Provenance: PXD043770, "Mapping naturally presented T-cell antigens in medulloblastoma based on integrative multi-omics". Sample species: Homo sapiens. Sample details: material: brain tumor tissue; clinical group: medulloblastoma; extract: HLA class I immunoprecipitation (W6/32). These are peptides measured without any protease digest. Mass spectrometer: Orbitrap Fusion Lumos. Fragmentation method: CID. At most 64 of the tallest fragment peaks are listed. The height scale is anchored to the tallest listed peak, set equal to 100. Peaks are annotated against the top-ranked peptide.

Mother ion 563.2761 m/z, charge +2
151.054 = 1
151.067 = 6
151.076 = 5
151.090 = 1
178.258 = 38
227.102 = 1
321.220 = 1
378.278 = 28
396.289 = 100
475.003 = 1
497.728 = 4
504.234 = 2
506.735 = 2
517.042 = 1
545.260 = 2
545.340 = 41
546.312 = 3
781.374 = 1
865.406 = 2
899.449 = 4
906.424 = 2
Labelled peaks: 899.449: y7, 227.102: b2, 865.406: b7, 497.728: b8 2+
Best hit: PEFKSFEEL - high
Mods: none | Intensity explained: 4% | Bond coverage: 3 of 8 | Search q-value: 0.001 | From protein: Phosphorylase b kinase regulatory subunit beta (PHKB, Q93100) | Position in protein: 680-688 | Protein's organism: Homo sapiens